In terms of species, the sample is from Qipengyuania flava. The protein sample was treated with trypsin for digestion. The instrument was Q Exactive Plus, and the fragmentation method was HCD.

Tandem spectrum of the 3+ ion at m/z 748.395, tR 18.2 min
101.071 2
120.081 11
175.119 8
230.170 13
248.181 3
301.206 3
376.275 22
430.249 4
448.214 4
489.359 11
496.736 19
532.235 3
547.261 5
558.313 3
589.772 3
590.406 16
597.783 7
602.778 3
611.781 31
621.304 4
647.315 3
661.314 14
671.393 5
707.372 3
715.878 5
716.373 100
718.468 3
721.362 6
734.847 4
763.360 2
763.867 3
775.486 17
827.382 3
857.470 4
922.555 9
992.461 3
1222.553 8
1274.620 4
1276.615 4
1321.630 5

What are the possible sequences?
[TMT6plex]-RTC[Carbamidomethyl]TEDTEVFGQTIK[TMT6plex], probability 0.99

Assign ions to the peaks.
101.071,imm. Q
120.081,imm. F
230.170,intact tag
376.275,y1
489.359,y2
496.736,b6++
547.261,b7++
590.406,y3
602.778,b8-H2O++
611.781,b8++
661.314,b9++
718.468,y4
734.847,b10++
763.360,b11++
763.867,b11++ iso1
775.486,y5
827.382,b12++
922.555,y6
992.461,b6
1222.553,b8
1321.630,b9

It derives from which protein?
Cytochrome P450 (D0Y83_03805, A0A3T1CF68), residues 336 to 350.

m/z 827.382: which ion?
m/z 827.382 is due to b12++, that is, the first 12 residues (RTCTEDTEVFGQ), charge 2+.